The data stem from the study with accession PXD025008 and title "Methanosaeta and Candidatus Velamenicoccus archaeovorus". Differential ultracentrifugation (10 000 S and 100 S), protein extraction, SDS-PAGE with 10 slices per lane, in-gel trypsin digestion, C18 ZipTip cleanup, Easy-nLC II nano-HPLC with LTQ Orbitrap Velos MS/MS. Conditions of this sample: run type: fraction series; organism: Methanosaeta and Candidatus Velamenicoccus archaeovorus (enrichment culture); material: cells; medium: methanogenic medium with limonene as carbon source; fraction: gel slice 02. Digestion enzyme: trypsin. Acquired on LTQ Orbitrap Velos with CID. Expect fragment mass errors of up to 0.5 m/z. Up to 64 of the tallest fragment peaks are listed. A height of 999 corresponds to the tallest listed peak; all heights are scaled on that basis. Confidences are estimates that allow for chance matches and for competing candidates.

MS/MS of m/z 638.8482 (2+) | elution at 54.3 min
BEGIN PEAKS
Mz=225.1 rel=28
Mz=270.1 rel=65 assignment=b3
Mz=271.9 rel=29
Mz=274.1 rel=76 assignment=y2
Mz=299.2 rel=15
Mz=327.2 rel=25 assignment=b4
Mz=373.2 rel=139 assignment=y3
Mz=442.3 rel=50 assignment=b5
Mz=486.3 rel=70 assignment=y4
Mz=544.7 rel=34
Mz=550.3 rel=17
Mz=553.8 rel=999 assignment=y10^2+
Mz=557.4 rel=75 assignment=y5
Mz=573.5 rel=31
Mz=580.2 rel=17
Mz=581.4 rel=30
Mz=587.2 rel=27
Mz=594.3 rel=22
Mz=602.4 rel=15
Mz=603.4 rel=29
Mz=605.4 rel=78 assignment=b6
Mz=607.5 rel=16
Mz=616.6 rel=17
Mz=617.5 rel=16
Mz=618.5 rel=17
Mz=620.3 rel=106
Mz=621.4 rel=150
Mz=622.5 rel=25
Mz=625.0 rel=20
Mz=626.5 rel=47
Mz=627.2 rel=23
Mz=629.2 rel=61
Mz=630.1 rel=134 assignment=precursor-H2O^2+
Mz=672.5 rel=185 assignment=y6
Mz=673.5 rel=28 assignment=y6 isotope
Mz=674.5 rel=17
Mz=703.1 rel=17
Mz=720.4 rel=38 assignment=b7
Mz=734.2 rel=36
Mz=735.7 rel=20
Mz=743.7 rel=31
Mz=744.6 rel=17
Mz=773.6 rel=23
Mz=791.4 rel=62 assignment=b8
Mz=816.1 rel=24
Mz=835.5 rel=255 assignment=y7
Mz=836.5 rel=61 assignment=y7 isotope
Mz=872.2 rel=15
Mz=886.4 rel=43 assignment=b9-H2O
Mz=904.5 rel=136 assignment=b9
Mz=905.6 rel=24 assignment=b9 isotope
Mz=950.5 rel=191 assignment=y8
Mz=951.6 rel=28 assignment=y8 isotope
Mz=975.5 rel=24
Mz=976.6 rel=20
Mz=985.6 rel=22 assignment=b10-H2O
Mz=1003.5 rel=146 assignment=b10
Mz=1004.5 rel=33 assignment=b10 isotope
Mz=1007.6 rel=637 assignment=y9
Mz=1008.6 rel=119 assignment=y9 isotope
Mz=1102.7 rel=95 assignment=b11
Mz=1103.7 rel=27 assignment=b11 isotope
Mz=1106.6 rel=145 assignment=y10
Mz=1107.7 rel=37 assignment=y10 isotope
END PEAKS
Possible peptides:
1) GIVGDYDALVVR	0.99
Precursor error: -0.4 ppm; Matched intensity: 80%; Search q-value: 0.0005